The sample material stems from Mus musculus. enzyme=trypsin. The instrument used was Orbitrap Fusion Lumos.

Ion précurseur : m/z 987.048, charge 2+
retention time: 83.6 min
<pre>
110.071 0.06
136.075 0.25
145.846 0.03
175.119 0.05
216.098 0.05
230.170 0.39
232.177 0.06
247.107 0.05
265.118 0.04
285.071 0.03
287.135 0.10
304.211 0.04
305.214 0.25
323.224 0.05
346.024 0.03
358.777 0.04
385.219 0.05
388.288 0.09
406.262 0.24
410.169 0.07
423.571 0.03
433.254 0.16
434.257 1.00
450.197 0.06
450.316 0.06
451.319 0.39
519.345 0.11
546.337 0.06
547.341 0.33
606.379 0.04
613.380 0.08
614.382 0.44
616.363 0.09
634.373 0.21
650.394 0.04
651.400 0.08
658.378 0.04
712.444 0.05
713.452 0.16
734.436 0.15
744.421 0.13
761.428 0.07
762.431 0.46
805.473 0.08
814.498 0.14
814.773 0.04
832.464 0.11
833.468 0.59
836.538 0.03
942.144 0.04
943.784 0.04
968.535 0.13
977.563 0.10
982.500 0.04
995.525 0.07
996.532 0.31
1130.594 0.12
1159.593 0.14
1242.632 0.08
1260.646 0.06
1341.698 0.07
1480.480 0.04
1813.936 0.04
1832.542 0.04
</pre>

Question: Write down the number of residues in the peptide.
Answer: The peptide has 11 residues.

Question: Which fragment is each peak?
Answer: 451.319 is y_1 +K[TMTpro], 614.382 is y_2 +Y, 713.452 is y_3 +V, 814.498 is y_4 +T, 977.563 is y_5 +Y, 434.257 is b_1 +[TMTpro]-E, 547.341 is b_2 +I, 634.373 is b_3 +S, 762.431 is b_4 +Q, 833.468 is b_5 +A, 996.532 is b_6 +Y, 1159.593 is b_7 +Y, 1260.646 is b_8 +T, 616.363 is b_3-H2O, 744.421 is b_4-H2O, 1242.632 is b_8-H2O, 1341.698 is b_9-H2O, 406.262 is a_1, 519.345 is a_2, 606.379 is a_3, 734.436 is a_4, 805.473 is a_5, 968.535 is a_6, 216.098 is int(SQ), 247.107 is int(YT-H2O), 265.118 is int(YT), 287.135 is int(SQA), 450.197 is int(SQAY), 136.075 is imm Y, 305.214 is whole tag

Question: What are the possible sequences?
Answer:
* [TMTpro]-EISQAYYTVYK[TMTpro]: 99%

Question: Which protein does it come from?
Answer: Annexin A3 (Anxa3, O35639), residues 127 to 137.

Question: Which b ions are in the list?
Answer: b1, b2, b3, b4, b5, b6, b7 and b8.